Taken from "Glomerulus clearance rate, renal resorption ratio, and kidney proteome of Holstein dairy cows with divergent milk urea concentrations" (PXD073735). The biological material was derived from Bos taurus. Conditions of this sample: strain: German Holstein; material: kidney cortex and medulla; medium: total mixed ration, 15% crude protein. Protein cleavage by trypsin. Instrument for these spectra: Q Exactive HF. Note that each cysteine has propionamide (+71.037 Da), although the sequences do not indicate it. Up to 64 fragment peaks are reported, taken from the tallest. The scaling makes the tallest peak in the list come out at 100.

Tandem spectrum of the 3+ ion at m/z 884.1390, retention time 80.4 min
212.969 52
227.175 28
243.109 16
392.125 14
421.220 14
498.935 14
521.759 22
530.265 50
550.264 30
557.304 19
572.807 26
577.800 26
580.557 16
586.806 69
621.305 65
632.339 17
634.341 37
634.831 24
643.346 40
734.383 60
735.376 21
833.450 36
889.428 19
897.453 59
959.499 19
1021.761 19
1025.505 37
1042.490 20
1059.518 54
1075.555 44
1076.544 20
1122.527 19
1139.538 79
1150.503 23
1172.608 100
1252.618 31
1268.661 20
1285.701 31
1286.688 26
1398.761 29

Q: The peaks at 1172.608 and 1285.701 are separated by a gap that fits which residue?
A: The residue matching the gap of 113.093 is leucine or isoleucine (L/I), residue mass 113.084.

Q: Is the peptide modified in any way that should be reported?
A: Yes, the peptide is modified: oxidation on M20.

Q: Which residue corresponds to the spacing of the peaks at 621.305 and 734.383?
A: Gap of 113.078 observed, consistent with residue mass 113.084 for leucine or isoleucine (L/I).

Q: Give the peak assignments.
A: y3 +M(+15.99)VR = 421.220 | y4 +E = 550.264 | y5 +A = 621.305 | y6 +I = 734.383 | y7 +Y = 897.453 | y8 +Q = 1025.505 | y9 +N = 1139.538 | y10 +I = 1252.618 | b7 = 889.428 | b9 +IG = 1059.518 | b9 2+ = 530.265 | b10 +I = 1172.608 | b10 2+ = 586.806 | b11 +I = 1285.701 | b11 2+ = 643.346 | b12 +L = 1398.761 | y5-CH4SO = 557.304 | y7-CH4SO = 833.450 | y9-CH4SO = 1075.555 | y9-NH3 = 1122.527 | b9-NH3 = 1042.490 | b9-NH3 2+ = 521.759 | b10-H2O 2+ = 577.800 | b11-NH3 = 1268.661 | b11-H2O 2+ = 634.341 | b11-NH3 2+ = 634.831 | internal-II = 227.175 | internal-NQ = 243.109

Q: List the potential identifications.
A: QFLNRDDIGIILINQYIAEM(+15.99)VR
Chance of being right: 99%

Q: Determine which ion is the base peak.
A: At m/z 1172.608: b10, corresponding to the first 10 residues (QFLNRDDIGI), charge 1+.

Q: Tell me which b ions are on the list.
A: b7, b9, b10, b11 and b12.